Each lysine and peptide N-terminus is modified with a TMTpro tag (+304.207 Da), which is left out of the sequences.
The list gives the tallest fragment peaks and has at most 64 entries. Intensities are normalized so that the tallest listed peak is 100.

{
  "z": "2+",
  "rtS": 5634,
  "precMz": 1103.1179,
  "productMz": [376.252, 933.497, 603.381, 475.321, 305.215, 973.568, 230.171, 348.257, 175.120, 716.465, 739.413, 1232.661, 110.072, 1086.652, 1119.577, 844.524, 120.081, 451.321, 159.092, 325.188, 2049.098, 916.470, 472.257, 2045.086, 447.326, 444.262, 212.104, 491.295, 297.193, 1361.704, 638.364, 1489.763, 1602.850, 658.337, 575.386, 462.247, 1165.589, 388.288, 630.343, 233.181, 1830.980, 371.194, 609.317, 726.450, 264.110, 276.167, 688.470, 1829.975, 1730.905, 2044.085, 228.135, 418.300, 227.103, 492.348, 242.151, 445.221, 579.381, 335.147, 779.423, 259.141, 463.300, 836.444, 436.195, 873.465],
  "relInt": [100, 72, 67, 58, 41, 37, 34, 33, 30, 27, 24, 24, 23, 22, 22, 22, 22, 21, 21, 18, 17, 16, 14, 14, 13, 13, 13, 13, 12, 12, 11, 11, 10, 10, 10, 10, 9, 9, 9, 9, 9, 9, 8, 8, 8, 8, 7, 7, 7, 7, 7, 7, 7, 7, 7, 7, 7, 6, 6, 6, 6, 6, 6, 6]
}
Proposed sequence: AVQLQELWPGGLFWTR, probability 99%
PTMs: only the fixed ones | Matched intensity: 74% | Source protein: Proteasome activator complex subunit 4 (Psme4, Q5SSW2) | Neutral mass: 2204.221 Da | Order taken from the database: G11-L12
Ions assigned:
ion	m/z
immonium F	120.081
immonium W	159.092
y1	175.120
internal PGG	212.104
internal VQ	228.135
internal QL	242.151
y2-NH3	259.141
y2	276.167
cleaved tag	305.215
internal PGGL	325.188
a1	348.257
internal LQE	371.194
b1	376.252
y3-NH3	445.221
a2	447.326
y3	462.247
internal PGGLF	472.257
b2	475.321
a3	575.386
b3	603.381
y4	609.317
internal PGGLFW	658.337
a4	688.470
b4	716.465
y6	779.423
y7	836.444
b5	844.524
y8-NH3	916.470
y8	933.497
b6	973.568
b7	1086.652
y9	1119.577
y10	1232.661
y11	1361.704
y12	1489.763
y13	1602.850
y14	1730.905
y15	1829.975
y15 13C	1830.980

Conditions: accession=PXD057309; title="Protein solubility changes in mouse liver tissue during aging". Taxon: Mus musculus. The sample: run type: fraction series; material: liver; fraction: 22. The digest was prepared with trypsin. Spectra from Orbitrap Exploris 480, fragmentation method HCD.